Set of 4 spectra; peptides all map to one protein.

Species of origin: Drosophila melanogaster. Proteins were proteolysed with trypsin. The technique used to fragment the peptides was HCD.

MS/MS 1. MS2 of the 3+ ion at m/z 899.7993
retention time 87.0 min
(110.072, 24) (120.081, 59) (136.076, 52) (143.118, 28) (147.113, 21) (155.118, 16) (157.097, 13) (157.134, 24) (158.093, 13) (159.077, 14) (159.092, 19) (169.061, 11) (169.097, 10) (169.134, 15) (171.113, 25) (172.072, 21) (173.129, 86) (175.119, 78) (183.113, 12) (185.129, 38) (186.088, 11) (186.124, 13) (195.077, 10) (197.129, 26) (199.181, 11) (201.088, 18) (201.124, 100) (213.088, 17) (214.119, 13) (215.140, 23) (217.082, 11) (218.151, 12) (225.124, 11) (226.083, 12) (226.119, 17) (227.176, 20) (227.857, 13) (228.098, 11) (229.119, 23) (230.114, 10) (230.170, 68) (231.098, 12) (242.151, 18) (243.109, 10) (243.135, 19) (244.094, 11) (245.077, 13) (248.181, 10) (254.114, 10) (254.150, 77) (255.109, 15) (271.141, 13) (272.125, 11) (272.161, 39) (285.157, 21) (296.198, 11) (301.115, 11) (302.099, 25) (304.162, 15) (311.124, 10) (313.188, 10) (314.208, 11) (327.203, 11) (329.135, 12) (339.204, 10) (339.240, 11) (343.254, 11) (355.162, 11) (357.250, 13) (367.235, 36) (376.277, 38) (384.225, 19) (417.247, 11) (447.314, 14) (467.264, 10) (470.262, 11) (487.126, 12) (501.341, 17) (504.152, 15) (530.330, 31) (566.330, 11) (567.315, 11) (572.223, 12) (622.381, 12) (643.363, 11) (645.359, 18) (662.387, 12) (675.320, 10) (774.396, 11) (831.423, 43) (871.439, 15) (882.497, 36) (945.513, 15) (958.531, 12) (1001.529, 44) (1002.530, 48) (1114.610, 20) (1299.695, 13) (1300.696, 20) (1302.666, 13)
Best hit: TVLGNVLVC[Carbamidomethyl]GNGDVGQLGLGEDILER (confidence 99%)
Fragment matches: 158.09 y1-NH3, 173.13 a2, 175.12 y1, 183.11 b2-H2O, 201.12 b2, 271.14 internal GNV, 272.13 internal GDV, 285.16 internal LGN, 296.20 b3-H2O, 302.10 internal GED, 304.16 y2, 314.21 b3, 327.20 internal NVL, 384.23 internal VLGN, 417.25 y3, 467.26 b5-H2O, 530.33 y4, 566.33 b6-H2O, 567.32 b6-NH3, 645.36 y5, 774.40 y6, 831.42 y7, 871.44 y17++, 1001.53 y9, 1002.53 y9 isotope, 1114.61 y10, 1299.70 y12, 1300.70 y12 isotope

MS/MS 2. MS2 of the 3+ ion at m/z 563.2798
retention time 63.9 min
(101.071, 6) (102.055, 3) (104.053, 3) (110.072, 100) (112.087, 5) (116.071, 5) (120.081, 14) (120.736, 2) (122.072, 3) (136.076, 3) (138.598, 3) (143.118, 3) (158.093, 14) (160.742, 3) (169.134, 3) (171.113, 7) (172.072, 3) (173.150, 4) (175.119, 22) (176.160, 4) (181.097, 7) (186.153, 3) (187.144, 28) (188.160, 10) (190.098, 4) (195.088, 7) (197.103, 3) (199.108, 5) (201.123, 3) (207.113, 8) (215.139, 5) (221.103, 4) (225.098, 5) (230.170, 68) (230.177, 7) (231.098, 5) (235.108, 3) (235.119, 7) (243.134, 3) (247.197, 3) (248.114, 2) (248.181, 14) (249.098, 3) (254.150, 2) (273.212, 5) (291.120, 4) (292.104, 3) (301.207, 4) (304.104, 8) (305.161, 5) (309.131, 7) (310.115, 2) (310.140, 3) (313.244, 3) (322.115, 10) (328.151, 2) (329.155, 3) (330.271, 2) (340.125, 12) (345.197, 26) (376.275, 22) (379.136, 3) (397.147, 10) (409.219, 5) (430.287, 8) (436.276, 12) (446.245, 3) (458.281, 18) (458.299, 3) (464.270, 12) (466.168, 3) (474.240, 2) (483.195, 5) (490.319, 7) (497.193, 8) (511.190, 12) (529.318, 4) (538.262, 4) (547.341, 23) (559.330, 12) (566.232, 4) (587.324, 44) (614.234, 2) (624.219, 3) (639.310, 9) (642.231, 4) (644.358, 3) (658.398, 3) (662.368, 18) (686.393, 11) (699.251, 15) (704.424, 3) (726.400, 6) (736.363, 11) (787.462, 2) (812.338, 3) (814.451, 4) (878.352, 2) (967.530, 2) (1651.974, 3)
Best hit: DSHGNMGLTIDGNK[TMT6plex] (confidence 99%)
Fragment matches: 104.05 imm. M, 110.07 imm. H, 230.17 intact tag, 309.13 internal HGN, 322.12 b3-H2O, 340.13 b3, 376.28 y1, 379.14 b4-H2O, 397.15 b4, 483.20 a5, 490.32 y2, 511.19 b5, 547.34 y3, 614.23 a6, 624.22 b6-H2O, 642.23 b6, 644.36 y4-H2O, 662.37 y4, 699.25 b7, 812.34 b8

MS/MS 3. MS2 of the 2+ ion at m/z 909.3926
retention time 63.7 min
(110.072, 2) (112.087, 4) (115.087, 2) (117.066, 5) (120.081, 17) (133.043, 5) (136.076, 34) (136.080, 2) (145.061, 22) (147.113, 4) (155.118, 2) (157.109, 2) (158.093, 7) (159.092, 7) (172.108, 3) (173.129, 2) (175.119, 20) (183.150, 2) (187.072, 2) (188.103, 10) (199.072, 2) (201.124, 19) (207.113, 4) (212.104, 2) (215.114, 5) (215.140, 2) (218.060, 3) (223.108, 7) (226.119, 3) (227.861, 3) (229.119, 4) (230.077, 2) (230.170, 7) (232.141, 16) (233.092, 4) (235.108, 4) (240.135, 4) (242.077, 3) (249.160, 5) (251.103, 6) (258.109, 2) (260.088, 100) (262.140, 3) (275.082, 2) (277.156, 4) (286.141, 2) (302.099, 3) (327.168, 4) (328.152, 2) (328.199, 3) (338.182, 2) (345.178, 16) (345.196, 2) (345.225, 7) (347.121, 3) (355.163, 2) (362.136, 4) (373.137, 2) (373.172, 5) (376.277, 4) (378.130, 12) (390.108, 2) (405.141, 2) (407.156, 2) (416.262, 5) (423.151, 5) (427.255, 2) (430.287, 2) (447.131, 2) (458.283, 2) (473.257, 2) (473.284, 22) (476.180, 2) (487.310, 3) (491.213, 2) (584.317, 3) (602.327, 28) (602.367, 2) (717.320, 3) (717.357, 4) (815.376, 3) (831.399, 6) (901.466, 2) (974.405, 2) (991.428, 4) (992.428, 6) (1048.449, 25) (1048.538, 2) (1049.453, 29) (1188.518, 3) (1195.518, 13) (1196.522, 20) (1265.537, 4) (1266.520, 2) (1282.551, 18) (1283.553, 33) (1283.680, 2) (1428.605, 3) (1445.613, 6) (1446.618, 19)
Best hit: SGDIYSFGC[Carbamidomethyl]NDEGALGR (confidence 99%)
Fragment matches: 112.09 imm. R-NH3, 117.07 a2, 120.08 imm. F, 133.04 imm. C(cam), 136.08 imm. Y, 145.06 b2, 157.11 y1-H2O, 158.09 y1-NH3, 175.12 y1, 187.07 internal EG, 201.12 internal DI-CO, 207.11 internal SF-CO, 215.11 y2-NH3, 218.06 internal GC[Carbamidomethyl], 223.11 internal YS-CO, 229.12 internal DI, 230.08 internal ND, 232.14 y2, 233.09 internal YS-H2O, 235.11 internal SF, 242.08 b3-H2O, 249.16 internal IY-CO, 251.10 internal YS, 258.11 internal EGA, 260.09 b3, 275.08 internal C[Carbamidomethyl]N, 277.16 internal IY, 286.14 internal GDI, 302.10 internal DEG, 328.20 y3-NH3, 345.18 a4, 345.23 y3, 355.16 b4-H2O, 373.14 internal DEGA, 373.17 b4, 390.11 internal C[Carbamidomethyl]ND, 416.26 y4, 447.13 internal GC[Carbamidomethyl]ND, 473.28 y5, 584.32 y6-H2O, 602.33 y6, 717.36 y7, 831.40 y8, 974.41 y9-NH3, 991.43 y9, 1048.45 y10, 1049.45 y10 isotope, 1195.52 y11, 1282.55 y12, 1445.61 y13

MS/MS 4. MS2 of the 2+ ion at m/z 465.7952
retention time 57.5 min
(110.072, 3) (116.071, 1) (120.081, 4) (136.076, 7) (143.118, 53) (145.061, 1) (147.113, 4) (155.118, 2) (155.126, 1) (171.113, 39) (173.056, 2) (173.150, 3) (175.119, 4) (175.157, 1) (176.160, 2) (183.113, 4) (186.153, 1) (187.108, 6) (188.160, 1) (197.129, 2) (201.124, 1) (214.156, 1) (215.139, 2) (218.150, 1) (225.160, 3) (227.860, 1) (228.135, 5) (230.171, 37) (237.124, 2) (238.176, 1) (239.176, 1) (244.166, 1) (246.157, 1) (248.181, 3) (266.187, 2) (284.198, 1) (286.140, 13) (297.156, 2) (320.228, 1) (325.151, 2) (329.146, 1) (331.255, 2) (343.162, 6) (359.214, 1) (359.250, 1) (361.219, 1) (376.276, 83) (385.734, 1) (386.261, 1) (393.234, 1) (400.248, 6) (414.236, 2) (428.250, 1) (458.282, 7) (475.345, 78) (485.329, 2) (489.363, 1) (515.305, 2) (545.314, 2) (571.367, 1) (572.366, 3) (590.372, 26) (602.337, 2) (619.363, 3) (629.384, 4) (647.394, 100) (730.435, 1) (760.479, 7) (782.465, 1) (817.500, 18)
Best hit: LGLGDVK[TMT6plex] (confidence 99%)
Fragment matches: 143.12 a2, 145.06 internal GD-CO, 171.11 b2, 173.06 internal GD, 228.14 internal GLG, 230.17 intact tag, 266.19 b3-H2O, 284.20 b3, 286.14 internal LGD, 343.16 internal GLGD, 359.25 y1-NH3, 376.28 y1, 400.25 y6-H2O++, 475.35 y2, 572.37 y3-H2O, 590.37 y3, 629.38 y4-H2O, 647.39 y4, 760.48 y5, 817.50 y6

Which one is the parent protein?
Regulator of chromosome condensation (Rcc1, P25171).

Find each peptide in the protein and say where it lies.
TVLGNVLVCGNGDVGQLGLGEDILER (39-64), SGDIYSFGCNDEGALGR (92-108), DSHGNMGLTIDGNK (155-168), LGLGDVK (325-331).

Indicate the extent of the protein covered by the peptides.
64 of 547 residues (12%).